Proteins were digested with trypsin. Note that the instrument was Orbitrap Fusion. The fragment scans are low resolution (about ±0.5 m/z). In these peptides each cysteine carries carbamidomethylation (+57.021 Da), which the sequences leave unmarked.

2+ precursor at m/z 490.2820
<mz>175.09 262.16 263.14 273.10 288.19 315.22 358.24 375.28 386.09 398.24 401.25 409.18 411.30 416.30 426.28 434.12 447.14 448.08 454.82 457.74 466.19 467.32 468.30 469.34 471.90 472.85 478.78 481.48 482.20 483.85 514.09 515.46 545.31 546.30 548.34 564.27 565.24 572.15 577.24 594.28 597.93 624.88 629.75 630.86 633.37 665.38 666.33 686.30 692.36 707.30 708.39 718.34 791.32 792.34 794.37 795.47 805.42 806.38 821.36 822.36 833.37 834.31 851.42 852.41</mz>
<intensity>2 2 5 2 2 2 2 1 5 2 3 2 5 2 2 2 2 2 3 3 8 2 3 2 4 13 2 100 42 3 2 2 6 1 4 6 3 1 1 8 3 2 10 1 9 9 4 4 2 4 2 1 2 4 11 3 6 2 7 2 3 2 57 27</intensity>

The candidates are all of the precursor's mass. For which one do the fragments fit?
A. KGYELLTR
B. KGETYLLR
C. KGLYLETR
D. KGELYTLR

KGETYLLR, labeled B.

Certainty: 99%
Peak labels:
parent-H2O^2	481.48
y(7)	851.42
parent-NH3^2	482.20
y(7)+i	852.41
y(6)	794.37
y(5)	665.38
y(4)	564.27
b(7)	805.42
y(5)+i	666.33
y(6)+i	795.47
y(4)+i	565.24
y(3)	401.25
y(7)-H2O	833.37
y(7)^2	426.28
b(7)+i	806.38
y(1)	175.09
y(7)-H2O+i	834.31